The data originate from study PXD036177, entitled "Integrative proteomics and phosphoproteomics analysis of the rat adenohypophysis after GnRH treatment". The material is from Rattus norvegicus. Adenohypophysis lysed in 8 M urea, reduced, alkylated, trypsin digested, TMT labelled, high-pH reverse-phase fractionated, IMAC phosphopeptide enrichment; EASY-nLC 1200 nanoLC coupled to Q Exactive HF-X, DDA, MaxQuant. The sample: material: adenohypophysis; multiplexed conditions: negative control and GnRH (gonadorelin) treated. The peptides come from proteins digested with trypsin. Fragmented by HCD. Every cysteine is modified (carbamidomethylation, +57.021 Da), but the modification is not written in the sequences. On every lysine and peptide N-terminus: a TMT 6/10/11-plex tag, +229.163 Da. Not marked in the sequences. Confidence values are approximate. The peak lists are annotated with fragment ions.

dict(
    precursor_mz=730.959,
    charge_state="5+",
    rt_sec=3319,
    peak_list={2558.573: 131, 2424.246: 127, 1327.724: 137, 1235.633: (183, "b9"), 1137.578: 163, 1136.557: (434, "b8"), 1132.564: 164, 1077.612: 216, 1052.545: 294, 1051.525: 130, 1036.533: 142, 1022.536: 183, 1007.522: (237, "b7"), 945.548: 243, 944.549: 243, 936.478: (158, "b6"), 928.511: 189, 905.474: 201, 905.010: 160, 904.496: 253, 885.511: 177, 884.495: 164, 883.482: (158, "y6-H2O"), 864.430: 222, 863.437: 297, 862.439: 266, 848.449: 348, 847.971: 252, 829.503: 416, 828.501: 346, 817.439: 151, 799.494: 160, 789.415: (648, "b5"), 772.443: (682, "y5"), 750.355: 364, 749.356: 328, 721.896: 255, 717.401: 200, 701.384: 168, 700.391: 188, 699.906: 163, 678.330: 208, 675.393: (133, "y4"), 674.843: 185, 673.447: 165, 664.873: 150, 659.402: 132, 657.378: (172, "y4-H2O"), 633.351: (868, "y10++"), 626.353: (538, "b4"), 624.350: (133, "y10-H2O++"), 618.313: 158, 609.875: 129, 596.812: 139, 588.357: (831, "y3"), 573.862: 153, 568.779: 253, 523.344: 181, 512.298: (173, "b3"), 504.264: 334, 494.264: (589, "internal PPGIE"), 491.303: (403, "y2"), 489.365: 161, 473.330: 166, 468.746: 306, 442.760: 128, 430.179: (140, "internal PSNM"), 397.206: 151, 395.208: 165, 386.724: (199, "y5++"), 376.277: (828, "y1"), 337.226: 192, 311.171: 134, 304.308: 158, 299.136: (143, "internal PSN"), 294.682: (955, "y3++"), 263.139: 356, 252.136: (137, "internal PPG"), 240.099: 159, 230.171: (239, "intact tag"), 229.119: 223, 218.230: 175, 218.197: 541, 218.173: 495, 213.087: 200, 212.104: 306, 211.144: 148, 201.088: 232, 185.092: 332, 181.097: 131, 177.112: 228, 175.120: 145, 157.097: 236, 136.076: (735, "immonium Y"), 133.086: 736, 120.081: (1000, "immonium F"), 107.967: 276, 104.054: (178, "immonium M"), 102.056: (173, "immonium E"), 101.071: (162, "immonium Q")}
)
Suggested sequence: NPANYFAEVEQMAFDPSNMPPGIEPSPDK
Confidence in the match: very likely, 90%
Monoisotopic mass: 3649.7475 Da
Intensity explained: 41%
Protein match: Catalase (Cat, P04762)
Residues: 321-349
Protein's organism: Rattus norvegicus
Order not fixed by the main ion series: N1-A3, E10-M19, P20-E24